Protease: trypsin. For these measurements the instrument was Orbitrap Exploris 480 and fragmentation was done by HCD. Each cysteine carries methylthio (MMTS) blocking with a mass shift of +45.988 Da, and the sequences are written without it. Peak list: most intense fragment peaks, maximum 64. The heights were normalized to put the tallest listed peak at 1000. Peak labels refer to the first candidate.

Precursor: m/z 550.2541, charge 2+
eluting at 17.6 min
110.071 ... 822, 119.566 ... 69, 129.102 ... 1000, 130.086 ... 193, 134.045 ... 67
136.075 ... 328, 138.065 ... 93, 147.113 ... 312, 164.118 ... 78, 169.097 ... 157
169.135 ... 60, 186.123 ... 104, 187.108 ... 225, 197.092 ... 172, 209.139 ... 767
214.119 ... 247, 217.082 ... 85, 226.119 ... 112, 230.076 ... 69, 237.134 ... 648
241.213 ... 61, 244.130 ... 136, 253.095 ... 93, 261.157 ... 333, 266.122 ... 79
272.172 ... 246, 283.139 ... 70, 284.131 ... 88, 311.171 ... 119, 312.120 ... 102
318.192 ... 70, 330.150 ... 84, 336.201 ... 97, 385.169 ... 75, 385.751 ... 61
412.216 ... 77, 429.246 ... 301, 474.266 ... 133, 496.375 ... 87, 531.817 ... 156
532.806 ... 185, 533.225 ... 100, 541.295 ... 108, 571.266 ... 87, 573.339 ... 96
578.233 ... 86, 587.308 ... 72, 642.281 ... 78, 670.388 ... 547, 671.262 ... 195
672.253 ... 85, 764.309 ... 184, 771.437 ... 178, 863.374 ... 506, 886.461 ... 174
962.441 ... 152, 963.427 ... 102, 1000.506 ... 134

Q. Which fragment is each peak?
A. y1+ +K 147.113 | y2+ +N 261.157 | y4+ +PA 429.246 | y5+ +C 578.233 | y7+ +GE 764.309 | y8+ +V 863.374 | y9+ +V 962.441 | b2+ +HV 237.134 | b3+ +V 336.201 | b6+ +GEC 671.262 | y1-H2O+ 129.102 | y1-NH3+ 130.086 | y2-NH3+ 244.130 | y4-NH3+ 412.216 | b3-H2O+ 318.192 | a2+ 209.139 | PA internal 169.097 | PAN internal 283.139 | immonium H 110.071

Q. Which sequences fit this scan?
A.
1) HVVGECPANK	confident, 99%

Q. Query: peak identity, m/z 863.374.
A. The identity of the m/z 863.374 peak is y8+: the last 8 residues (VGECPANK), charge 1+.

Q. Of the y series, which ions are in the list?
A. y1, y2, y4, y5, y7, y8 and y9.

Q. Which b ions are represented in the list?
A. b2, b3 and b6.